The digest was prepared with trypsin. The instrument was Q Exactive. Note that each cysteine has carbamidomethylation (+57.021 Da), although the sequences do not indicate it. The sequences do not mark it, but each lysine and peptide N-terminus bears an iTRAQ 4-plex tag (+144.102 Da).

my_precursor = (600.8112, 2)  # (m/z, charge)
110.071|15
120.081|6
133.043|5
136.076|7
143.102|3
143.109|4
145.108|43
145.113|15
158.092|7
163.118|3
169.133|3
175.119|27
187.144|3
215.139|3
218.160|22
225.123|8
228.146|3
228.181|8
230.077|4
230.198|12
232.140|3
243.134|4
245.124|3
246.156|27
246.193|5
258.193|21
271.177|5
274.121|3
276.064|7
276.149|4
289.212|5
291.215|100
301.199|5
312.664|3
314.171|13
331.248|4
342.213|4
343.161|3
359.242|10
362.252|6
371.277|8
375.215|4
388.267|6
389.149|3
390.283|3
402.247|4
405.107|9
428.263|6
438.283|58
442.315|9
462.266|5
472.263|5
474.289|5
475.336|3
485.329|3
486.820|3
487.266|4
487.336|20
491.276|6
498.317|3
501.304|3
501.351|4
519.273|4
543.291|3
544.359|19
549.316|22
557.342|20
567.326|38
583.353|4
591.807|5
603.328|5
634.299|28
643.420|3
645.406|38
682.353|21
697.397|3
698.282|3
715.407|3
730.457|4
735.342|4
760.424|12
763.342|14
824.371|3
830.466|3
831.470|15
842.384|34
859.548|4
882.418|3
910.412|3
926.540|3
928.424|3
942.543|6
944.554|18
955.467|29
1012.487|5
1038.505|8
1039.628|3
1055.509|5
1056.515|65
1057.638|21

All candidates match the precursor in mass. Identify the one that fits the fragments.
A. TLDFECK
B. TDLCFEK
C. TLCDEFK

C fits best.

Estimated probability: 0.99
Fragment assignments:
291.22,y1+ +K
438.28,y2+ +F
567.33,y3+ +E
682.35,y4+ +D
842.38,y5+ +C
955.47,y6+ +L
246.16,b1+ +T
359.24,b2+ +L
519.27,b3+ +C
634.30,b4+ +D
763.34,b5+ +E
910.41,b6+ +F
549.32,y3-H2O+
824.37,y5-H2O+
218.16,a1+
331.25,a2+
491.28,a3+
735.34,a5+
882.42,a6+
591.81,prec-H2O++
389.15,internal LCD
405.11,internal CDE
120.08,Imm-F
133.04,Imm-C(cam)
145.11,whole tag